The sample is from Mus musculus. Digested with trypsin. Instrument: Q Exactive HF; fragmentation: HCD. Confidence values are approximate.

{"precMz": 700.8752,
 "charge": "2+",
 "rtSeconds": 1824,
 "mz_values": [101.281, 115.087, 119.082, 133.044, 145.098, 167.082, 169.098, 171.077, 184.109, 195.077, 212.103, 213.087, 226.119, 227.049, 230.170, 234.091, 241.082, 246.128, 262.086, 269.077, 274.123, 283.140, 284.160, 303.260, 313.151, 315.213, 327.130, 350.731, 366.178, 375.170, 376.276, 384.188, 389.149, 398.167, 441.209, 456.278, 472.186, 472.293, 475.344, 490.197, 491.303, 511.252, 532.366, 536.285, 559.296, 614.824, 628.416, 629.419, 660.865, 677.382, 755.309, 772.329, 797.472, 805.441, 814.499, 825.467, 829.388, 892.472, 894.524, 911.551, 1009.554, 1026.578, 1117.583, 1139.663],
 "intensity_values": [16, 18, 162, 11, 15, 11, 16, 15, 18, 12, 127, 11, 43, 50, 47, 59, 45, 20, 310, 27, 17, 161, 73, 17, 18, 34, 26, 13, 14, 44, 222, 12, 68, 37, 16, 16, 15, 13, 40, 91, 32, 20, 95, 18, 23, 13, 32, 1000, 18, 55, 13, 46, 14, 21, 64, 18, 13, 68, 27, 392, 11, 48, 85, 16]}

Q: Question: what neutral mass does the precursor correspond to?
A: 1399.736 Da; that is (m/z − 1.00728) times 2.

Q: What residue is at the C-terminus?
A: K (lysine).

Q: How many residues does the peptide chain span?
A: The peptide has 11 residues.

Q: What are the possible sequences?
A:
1. TC[Carbamidomethyl]LDPNAPGVK[TMT6plex] - high, 99%

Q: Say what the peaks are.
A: {"629.419": "y4", "911.551": "y7", "262.086": "b2", "376.276": "y1", "283.140": "int. PNA", "212.103": "int. PN", "532.366": "y3", "490.197": "b4", "389.149": "int. C[Carbamidomethyl]LD", "814.499": "y6", "234.091": "a2", "1026.578": "y8", "230.170": "cleaved tag", "772.329": "b7", "375.170": "b3", "226.119": "int. APG", "475.344": "y2", "398.167": "int. DPNA", "894.524": "y7-NH3", "327.130": "int. DPN", "246.128": "int. C[Carbamidomethyl]L-CO", "536.285": "int. PNAPGV", "184.109": "int. PN-CO", "274.123": "int. C[Carbamidomethyl]L", "1139.663": "y9", "456.278": "y7++", "169.098": "int. AP", "472.186": "b4-H2O", "797.472": "y6-NH3", "350.731": "y5++", "755.309": "b7-NH3", "213.087": "int. DP", "133.044": "C(cam) immonium", "1009.554": "y8-NH3"}

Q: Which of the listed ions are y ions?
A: y1, y2, y3, y4, y5, y6, y7, y8 and y9.

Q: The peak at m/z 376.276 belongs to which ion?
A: Peak m/z 376.276 -> y1: the last residue (K), charge 1+.

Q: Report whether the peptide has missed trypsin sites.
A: Missed cleavages: none.

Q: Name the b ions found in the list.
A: b2, b3, b4 and b7.